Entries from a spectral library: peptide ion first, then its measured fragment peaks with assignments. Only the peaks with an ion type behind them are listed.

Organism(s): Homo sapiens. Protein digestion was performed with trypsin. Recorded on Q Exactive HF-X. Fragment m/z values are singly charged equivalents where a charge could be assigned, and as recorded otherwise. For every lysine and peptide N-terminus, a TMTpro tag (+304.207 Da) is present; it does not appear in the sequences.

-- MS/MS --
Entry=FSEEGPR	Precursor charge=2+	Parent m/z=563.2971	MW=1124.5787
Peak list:
112.0873 / 138 imm. R-NH3
120.0810 / 83 imm. F
157.1085 / 46 y1-H2O
158.0925 / 172 y1-NH3
175.1192 / 457 y1
255.1454 / 351 y2-NH3
272.1721 / 155 y2
305.2135 / 176 whole tag
312.1668 / 241 y3-NH3
329.1933 / 999 y3
424.2878 / 38 a1
452.2828 / 116 b1
458.2363 / 301 y4
539.3168 / 89 b2
587.2785 / 43 y5
640.3640 / 55 a3
668.3586 / 206 b3
674.3087 / 79 y6
769.4062 / 86 a4
797.4030 / 114 b4
854.4232 / 105 b5
1125.5858 / 791 precursor
Confidence in the match: 98%